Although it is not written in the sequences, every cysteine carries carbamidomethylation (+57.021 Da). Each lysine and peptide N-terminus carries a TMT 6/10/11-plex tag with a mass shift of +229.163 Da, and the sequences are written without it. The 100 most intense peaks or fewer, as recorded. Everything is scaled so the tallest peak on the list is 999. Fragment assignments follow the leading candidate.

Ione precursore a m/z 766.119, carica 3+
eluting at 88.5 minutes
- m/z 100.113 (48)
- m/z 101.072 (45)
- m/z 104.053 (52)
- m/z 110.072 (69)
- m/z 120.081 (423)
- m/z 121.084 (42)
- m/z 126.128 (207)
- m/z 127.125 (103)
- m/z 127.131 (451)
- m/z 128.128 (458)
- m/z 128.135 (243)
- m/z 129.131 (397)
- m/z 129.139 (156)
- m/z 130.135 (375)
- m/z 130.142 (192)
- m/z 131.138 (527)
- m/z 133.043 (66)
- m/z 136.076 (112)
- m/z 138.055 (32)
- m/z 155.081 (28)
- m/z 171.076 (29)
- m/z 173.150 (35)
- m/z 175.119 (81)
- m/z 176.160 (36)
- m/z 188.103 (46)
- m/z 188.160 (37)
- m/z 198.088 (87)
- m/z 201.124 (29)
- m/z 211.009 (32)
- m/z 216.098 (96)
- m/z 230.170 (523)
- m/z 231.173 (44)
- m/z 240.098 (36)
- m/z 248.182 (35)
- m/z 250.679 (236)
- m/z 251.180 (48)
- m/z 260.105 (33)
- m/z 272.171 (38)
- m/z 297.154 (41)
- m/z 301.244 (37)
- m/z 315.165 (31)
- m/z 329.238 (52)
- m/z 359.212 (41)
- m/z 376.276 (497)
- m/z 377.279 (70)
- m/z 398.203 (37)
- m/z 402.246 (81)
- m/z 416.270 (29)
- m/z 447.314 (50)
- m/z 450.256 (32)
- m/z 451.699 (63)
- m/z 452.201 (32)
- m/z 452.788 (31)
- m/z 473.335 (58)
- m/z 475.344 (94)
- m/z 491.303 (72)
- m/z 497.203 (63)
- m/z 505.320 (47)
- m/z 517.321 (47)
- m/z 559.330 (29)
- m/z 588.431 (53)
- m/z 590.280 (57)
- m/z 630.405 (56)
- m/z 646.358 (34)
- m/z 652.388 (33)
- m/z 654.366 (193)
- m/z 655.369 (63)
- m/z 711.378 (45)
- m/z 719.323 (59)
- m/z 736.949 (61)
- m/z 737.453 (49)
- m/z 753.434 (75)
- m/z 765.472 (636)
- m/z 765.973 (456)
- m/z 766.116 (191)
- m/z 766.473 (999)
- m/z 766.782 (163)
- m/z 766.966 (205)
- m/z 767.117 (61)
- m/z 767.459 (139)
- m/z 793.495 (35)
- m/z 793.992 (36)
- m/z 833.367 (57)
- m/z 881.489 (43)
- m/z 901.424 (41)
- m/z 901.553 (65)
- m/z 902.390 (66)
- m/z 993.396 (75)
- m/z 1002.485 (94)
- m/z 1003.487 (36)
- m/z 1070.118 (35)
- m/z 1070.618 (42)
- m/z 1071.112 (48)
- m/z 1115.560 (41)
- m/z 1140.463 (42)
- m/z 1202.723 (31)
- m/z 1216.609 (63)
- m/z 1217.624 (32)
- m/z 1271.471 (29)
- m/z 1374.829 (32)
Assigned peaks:
mz,ion
101.07,imm Q
126.13,reporter
127.13,reporter
127.13,reporter
128.13,reporter
128.14,reporter
129.13,reporter
129.14,reporter
130.14,reporter
130.14,reporter
131.14,reporter
136.08,imm Y
175.12,y1+
230.17,whole tag
231.17,whole tag iso1
402.25,y3+
450.26,b2+
452.79,b4++
711.38,y6+
736.95,b10++
737.45,b10++ iso1
766.12,precursor+++
793.50,b11++
793.99,b11++ iso1
881.49,y8+
Sequence: GYPKPLTSLGLPPDVQR (prob. 0.90)
Modifications: only the fixed ones
Elemental formula: C100[13C]8H176N24[15N]2O28
Calculated monoisotopic mass: 2295.3356 Da
Share of listed intensity explained: 39%
Cleavages seen: 7 of 16
Neutral mass: 2295.335 Da
Residues the ladder does not order: G1-Y2, P3-K4, P5-L9, P12-D14, V15-Q16

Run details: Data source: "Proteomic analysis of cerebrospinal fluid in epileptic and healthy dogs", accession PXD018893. The sample under study is from Canis lupus familiaris. Sample conditions: material: cerebrospinal fluid. The protein sample was treated with trypsin for digestion. Mass spectrometer: Q Exactive Plus.